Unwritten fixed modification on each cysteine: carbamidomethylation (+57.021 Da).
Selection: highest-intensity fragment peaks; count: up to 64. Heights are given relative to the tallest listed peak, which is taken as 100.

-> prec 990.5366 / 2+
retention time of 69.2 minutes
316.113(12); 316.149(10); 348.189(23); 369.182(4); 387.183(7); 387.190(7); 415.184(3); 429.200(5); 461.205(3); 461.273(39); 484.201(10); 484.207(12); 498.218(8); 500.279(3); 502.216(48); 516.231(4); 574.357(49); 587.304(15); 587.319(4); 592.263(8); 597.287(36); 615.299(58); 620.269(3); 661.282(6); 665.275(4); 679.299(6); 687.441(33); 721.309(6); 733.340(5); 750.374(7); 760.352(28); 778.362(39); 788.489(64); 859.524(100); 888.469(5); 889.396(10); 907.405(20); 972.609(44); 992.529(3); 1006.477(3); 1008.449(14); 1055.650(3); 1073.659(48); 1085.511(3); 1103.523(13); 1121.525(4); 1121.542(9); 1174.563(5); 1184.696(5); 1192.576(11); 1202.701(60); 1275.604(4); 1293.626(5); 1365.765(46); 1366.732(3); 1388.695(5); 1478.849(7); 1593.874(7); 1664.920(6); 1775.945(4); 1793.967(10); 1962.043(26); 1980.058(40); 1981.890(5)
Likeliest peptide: SVEADLYETLATLLLNSK
P(correct): 0.99
Runners-up: none found
Modifications: none
Elemental formula: C88H146N20O31
Intensity explained: 87%
Bonds covered: 14 of 17
Residues whose order the peaks leave open: S1-V2, N16-K18
Peak annotations:
316.113(12) (internal EAD); 316.149(10) (b3); 348.189(23) (y3); 369.182(4) (unassigned); 387.183(7) (unassigned); 387.190(7) (b4); 415.184(3) (internal VEAD); 429.200(5) (internal EADL); 461.205(3) (unassigned); 461.273(39) (y4); 484.201(10) (b5-18); 484.207(12) (unassigned); 498.218(8) (unassigned); 500.279(3) (unassigned); 502.216(48) (b5); 516.231(4) (unassigned); 574.357(49) (y5); 587.304(15) (a6); 587.319(4) (unassigned); 592.263(8) (unassigned); 597.287(36) (b6-18); 615.299(58) (b6); 620.269(3) (unassigned); 661.282(6) (unassigned); 665.275(4) (unassigned); 679.299(6) (unassigned); 687.441(33) (y6); 721.309(6) (unassigned); 733.340(5) (unassigned); 750.374(7) (unassigned); 760.352(28) (b7-18); 778.362(39) (b7); 788.489(64) (y7); 859.524(100) (y8); 888.469(5) (y16-18^2+); 889.396(10) (b8-18); 907.405(20) (b8); 972.609(44) (y9); 992.529(3) (unassigned); 1006.477(3) (unassigned); 1008.449(14) (b9); 1055.650(3) (y10-18); 1073.659(48) (y10); 1085.511(3) (unassigned); 1103.523(13) (b10-18); 1121.525(4) (unassigned); 1121.542(9) (b10); 1174.563(5) (b11-18); 1184.696(5) (y11-18); 1192.576(11) (b11); 1202.701(60) (y11); 1275.604(4) (b12-18); 1293.626(5) (b12); 1365.765(46) (y12); 1366.732(3) (unassigned); 1388.695(5) (b13-18); 1478.849(7) (y13); 1593.874(7) (y14); 1664.920(6) (y15); 1775.945(4) (y16-18); 1793.967(10) (y16); 1962.043(26) (unassigned); 1980.058(40) (precursor); 1981.890(5) (unassigned)

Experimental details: Taxonomy: Chryseobacterium nematophagum. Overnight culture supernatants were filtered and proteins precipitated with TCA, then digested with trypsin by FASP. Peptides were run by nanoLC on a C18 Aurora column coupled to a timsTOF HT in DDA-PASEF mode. Conditions of this sample: material: culture supernatant (secreted proteins); genotype: wild type; time: overnight culture; extract: TCA precipitation. The protease used was trypsin. Note that the instrument was timsTOF HT.